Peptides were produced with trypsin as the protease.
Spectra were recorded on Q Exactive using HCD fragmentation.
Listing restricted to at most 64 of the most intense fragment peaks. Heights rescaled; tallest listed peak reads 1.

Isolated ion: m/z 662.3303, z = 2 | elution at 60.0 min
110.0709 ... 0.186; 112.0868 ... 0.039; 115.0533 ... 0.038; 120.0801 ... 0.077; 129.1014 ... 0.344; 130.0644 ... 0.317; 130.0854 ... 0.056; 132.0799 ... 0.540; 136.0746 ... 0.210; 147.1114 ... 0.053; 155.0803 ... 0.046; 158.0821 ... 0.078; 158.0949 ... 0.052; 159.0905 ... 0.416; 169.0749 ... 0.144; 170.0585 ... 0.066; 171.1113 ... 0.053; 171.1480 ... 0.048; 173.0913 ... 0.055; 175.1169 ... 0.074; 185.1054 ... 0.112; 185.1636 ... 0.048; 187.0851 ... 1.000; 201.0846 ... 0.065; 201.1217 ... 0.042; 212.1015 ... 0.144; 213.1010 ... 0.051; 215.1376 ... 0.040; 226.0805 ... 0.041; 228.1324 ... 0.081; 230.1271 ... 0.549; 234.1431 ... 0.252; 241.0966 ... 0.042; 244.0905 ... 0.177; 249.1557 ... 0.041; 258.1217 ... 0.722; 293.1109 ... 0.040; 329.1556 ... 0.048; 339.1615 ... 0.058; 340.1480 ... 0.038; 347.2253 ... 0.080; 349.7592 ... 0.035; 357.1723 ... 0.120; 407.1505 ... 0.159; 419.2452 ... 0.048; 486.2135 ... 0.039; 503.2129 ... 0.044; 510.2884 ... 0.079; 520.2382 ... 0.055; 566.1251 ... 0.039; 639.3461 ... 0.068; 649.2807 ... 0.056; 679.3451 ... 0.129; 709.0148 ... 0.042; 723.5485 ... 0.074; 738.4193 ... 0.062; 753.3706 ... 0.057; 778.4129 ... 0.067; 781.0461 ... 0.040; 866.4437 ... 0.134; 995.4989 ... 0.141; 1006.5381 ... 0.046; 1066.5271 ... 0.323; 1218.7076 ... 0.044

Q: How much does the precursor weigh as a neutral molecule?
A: 1322.646 Da, which is the difference m/z − 1.00728 multiplied by 2.

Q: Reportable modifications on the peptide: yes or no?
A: Nope.

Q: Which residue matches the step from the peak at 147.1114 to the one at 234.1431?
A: Spacing 87.0317 -> serine (S), residue mass 87.0320.

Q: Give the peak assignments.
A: y1-H2O+ (129.1014); y1-NH3+ (130.0854); immonium Y (136.0746); y1+ (147.1114); immonium W (159.0905); a2+ (230.1271); y2+ (234.1431); b2+ (258.1217); b3+ (329.1556); int ELN-H2O (339.1615); y3+ (347.2253); int ELN (357.1723); int NEY (407.1505); int ELNE (486.2135); y4+ (510.2884); int LNEY (520.2382); y6+ (753.3706); y8+ (995.4989); y9+ (1066.5271)

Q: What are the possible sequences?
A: AWAELNEYISK
Estimated confidence: 95%